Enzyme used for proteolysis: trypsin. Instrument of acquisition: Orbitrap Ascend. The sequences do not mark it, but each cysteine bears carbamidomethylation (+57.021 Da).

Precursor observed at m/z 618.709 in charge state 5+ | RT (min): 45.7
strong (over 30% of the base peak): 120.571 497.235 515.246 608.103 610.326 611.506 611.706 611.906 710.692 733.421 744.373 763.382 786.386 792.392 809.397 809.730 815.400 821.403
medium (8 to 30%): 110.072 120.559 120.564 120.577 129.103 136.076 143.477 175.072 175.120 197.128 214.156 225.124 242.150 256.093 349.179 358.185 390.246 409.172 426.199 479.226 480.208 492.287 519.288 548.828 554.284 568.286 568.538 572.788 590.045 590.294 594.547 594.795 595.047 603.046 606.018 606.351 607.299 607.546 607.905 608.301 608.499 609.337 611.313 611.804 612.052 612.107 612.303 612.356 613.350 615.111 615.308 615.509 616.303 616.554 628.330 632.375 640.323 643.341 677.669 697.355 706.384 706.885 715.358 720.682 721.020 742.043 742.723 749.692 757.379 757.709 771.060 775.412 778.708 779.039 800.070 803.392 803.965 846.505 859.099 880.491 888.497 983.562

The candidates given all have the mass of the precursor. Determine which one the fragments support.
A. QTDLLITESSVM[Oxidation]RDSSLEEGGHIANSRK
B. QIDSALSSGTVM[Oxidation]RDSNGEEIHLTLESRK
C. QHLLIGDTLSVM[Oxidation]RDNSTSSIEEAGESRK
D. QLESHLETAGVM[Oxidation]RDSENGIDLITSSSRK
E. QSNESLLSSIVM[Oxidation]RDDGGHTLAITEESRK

Answer: B
Matched ions (b and y): 2 for A, 21 for B, 3 for C, 3 for D and 6 for E.

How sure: 0.99
Ions assigned: {"y3": 390.246, "y4": 519.288, "y5": 632.375, "y6": 733.421, "y7": 846.505, "y8": 983.562, "y8++": 492.287, "y9++": 548.828, "y10++": 613.350, "y12++": 706.384, "y17+++": 677.669, "y18+++": 710.692, "y19+++": 744.373, "y20+++": 763.382, "y21+++": 792.392, "y22+++": 821.403, "y23+++": 859.099, "b2": 242.150, "b5": 515.246, "b6": 628.330, "b7": 715.358, "y1-H2O": 129.103, "b2-NH3": 225.124, "b4-H2O": 426.199, "b5-H2O": 497.235, "b7-H2O": 697.355, "a2": 214.156, "p-H2O^5": 615.111, "p-NH3^5": 615.308, "internal-SS": 175.072, "imm(H)": 110.072, "p-NH3^5 isotope": 615.509, "y12++ isotope": 706.885}